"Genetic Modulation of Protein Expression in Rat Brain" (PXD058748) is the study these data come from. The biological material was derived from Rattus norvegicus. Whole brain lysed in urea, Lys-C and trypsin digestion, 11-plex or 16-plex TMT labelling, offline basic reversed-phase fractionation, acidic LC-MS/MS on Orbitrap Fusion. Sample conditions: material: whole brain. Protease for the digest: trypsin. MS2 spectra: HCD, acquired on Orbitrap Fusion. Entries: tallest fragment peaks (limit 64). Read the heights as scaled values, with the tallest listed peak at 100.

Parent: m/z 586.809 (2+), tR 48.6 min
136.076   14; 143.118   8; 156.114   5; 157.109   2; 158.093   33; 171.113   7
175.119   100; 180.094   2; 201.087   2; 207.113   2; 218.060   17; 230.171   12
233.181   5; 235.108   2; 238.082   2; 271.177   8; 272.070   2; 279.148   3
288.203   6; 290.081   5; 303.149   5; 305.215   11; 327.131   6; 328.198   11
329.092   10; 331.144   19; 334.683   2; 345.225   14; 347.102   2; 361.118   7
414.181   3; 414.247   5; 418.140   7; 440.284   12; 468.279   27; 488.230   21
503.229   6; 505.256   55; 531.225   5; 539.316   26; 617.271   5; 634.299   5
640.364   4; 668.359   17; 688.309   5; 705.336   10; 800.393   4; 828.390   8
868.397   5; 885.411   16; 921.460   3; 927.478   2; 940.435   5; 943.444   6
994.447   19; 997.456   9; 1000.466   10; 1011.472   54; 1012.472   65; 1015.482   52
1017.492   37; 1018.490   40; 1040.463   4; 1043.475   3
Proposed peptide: (tmtpro)-YAEC(cam)GLR, probability 99%
Monoisotopic mass: 1171.5980 Da | Share of listed intensity explained: 57% | Bonds covered: 6 of 6 | Species: Rattus norvegicus | Observed mass: 1171.603 Da
Matched peaks:
y1 175.119
y4 505.256
y1-NH3 158.093
b1 468.279
b2 539.316
y4-NH3 488.230
internal C(cam)GL 331.144
internal C(cam)G 218.060
b3 668.359
b5 885.411
y3 345.225
imm(Y) 136.076
a1 440.284
y3-NH3 328.198
whole tag 305.215
y6 705.336
internal EC(cam)G-H2O 329.092
internal GL-CO 143.118
y2-NH3 271.177
b4 828.390
internal AEC(cam) 361.118
internal AEC(cam)G 418.140
internal GL 171.113
y2 288.203
internal EC(cam) 290.081
y5-NH3 617.271
y6-NH3 688.309
y5 634.299
a4 800.393
a3 640.364
internal EC(cam)G 347.102
internal AE 201.087
y1-H2O 157.109
internal EC(cam)-H2O 272.070